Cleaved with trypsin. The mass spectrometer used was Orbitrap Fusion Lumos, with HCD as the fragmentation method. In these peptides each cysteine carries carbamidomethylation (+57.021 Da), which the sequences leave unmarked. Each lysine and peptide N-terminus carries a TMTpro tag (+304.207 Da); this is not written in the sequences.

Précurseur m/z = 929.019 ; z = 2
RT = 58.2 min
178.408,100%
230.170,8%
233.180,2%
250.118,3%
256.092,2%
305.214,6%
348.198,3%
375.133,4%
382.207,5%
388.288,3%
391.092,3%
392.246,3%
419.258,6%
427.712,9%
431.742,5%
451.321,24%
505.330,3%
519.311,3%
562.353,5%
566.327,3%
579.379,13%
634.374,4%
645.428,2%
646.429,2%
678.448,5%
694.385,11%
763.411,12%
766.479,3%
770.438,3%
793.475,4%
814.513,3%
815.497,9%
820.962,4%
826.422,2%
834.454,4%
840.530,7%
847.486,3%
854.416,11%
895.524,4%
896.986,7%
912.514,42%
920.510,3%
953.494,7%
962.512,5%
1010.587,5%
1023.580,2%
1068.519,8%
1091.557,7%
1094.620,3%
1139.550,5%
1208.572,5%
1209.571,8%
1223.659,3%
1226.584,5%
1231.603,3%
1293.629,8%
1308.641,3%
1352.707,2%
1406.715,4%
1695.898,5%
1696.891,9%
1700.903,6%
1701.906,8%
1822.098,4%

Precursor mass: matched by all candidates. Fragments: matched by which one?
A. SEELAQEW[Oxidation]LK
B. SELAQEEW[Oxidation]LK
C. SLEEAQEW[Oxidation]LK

Option C.

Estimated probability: 0.90
What each peak is:
- y1, 451.321
- y3, 766.479
- y4, 895.524
- y5, 1023.580
- y6, 1094.620
- y7, 1223.659
- y8, 1352.707
- b1, 392.246
- b2, 505.330
- b3, 634.374
- b4, 763.411
- b5, 834.454
- b6, 962.512
- b7, 1091.557
- b8, 1293.629
- b9, 1406.715
- parent-NH3++, 920.510
- intact tag, 305.214